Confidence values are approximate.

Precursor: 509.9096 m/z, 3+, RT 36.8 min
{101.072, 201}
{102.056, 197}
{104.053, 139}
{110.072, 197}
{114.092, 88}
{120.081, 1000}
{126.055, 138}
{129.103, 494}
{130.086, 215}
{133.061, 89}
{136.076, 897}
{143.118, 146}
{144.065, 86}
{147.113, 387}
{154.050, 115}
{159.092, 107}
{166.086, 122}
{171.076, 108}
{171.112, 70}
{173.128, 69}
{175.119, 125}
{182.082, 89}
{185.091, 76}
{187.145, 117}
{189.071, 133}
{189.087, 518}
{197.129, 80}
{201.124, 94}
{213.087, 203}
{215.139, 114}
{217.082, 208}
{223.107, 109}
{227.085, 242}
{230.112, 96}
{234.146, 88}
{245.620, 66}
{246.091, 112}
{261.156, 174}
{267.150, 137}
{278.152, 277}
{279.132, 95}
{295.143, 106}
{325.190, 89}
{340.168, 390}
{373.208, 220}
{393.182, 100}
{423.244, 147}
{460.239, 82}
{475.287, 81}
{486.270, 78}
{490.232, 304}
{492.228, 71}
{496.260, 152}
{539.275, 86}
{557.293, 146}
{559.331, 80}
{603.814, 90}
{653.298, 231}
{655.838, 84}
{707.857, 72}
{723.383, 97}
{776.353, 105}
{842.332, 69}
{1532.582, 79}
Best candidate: LTQFGDNVYPDMK, almost certain, 99%
Elemental formula: C68H102N16O22S
Error: -0.4 ppm
Explained intensity: 44%
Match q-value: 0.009
Ion assignments:
{101.072, 201} imm(Q)
{102.056, 197} unknown
{104.053, 139} imm(M)
{110.072, 197} unknown
{114.092, 88} unknown
{120.081, 1000} imm(F)
{126.055, 138} unknown
{129.103, 494} y(1)-H2O
{130.086, 215} y(1)-NH3
{133.061, 89} unknown
{136.076, 897} imm(Y)
{143.118, 146} unknown
{144.065, 86} unknown
{147.113, 387} y(1)
{154.050, 115} unknown
{159.092, 107} unknown
{166.086, 122} unknown
{171.076, 108} unknown
{171.112, 70} unknown
{173.128, 69} unknown
{175.119, 125} unknown
{182.082, 89} unknown
{185.091, 76} unknown
{187.145, 117} a(2)
{189.071, 133} unknown
{189.087, 518} unknown
{197.129, 80} b(2)-H2O
{201.124, 94} unknown
{213.087, 203} unknown
{215.139, 114} b(2)
{217.082, 208} unknown
{223.107, 109} unknown
{227.085, 242} unknown
{230.112, 96} unknown
{234.146, 88} unknown
{245.620, 66} y(4)^2+
{246.091, 112} unknown
{261.156, 174} unknown
{267.150, 137} unknown
{278.152, 277} y(2)
{279.132, 95} unknown
{295.143, 106} unknown
{325.190, 89} b(3)-H2O
{340.168, 390} unknown
{373.208, 220} unknown
{393.182, 100} y(3)
{423.244, 147} unknown
{460.239, 82} unknown
{475.287, 81} unknown
{486.270, 78} unknown
{490.232, 304} y(4)
{492.228, 71} unknown
{496.260, 152} unknown
{539.275, 86} unknown
{557.293, 146} unknown
{559.331, 80} unknown
{603.814, 90} unknown
{653.298, 231} y(5)
{655.838, 84} unknown
{707.857, 72} unknown
{723.383, 97} unknown
{776.353, 105} b(7)
{842.332, 69} unknown
{1532.582, 79} unknown

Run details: Proteolysis: trypsin. MS2 spectra: HCD, acquired on Q Exactive HF.